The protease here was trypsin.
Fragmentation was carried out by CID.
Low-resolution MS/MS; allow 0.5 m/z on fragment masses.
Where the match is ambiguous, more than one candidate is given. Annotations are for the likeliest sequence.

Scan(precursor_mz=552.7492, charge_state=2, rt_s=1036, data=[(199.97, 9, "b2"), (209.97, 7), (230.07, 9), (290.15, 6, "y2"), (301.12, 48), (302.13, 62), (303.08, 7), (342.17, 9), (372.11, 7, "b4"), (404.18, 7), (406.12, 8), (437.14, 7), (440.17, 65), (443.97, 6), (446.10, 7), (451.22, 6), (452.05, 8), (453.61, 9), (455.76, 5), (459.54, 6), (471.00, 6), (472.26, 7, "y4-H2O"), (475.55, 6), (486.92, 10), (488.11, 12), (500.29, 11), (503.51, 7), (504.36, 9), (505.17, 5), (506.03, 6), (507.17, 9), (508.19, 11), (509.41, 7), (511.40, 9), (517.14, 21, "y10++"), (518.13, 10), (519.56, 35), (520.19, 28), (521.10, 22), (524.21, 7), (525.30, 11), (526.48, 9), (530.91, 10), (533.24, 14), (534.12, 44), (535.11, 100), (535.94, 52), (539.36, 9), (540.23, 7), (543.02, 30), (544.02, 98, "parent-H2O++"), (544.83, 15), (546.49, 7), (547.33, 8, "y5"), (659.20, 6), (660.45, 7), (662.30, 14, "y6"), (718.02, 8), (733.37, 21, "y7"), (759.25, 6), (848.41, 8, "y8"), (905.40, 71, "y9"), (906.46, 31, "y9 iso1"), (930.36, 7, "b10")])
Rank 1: AQGDADGSLDR
Confidence: very high
Modifications: none
Formula: C42H69N15O20
Monoisotopic mass: 1103.4843 Da
Mass error: -0.4 ppm
Intensity explained: 27%
Bonds covered: 8 of 10
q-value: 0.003
Order taken from the database: G7-L9